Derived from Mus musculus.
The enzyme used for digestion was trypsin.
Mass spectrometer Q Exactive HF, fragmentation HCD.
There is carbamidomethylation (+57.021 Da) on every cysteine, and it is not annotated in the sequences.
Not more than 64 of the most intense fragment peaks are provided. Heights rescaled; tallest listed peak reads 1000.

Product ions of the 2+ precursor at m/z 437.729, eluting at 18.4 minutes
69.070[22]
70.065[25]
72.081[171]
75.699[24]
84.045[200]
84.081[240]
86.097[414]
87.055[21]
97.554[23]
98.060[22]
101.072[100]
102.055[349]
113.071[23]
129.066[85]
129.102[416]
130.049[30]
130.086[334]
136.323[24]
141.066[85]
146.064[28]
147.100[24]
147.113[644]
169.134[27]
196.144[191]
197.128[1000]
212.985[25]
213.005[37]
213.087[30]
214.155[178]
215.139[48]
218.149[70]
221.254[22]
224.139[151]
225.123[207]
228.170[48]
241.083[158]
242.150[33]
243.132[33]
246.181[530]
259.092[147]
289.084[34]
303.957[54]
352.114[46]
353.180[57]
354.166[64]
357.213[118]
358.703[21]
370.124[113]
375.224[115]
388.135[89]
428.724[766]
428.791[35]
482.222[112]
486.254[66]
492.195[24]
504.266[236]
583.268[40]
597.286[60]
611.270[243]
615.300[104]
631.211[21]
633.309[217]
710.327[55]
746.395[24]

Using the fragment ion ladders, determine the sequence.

The precursor at m/z 437.729 with charge 2+ has a neutral mass of 873.443 Da.

In the y series, reading runs from the C-terminus and begins at water plus a proton (19.018):
y1 147.113: +128.095 = K
y2 246.181: +99.068 = V
y3 375.224: +129.043 = E
y4 504.266: +129.042 = E
y5 633.309: +129.043 = E
y6 746.395: +113.086 = L/I
Whole peptide (MH+) minus the last y ion: 128.06 = Q

Peptide: QLEEEVK | calculated mass: 873.444 Da. Note that the steps do not separate L from I.

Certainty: 99%
Matched peaks: 72.081 [V immonium] | 84.045 [E-H2O immonium] | 84.081 [K-NH3 immonium] | 86.097 [L/I immonium] | 101.072 [a1+] | 102.055 [E immonium] | 129.102 [y1-H2O+] | 130.086 [y1-NH3+] | 147.113 [y1+] | 214.155 [a2+] | 215.139 [internal LE-CO] | 224.139 [b2-H2O+] | 225.123 [b2-NH3+] | 228.170 [y2-H2O+] | 241.083 [internal EE-H2O] | 242.150 [b2+] | 243.132 [internal LE] | 246.181 [y2+] | 259.092 [internal EE] | 353.180 [b3-H2O+] | 354.166 [b3-NH3+] | 357.213 [y3-H2O+] | 370.124 [internal EEE-H2O] | 375.224 [y3+] | 388.135 [internal EEE] | 428.724 [parent-H2O++] | 482.222 [b4-H2O+] | 486.254 [y4-H2O+] | 504.266 [y4+] | 611.270 [b5-H2O+] | 615.300 [y5-H2O+] | 633.309 [y5+] | 746.395 [y6+]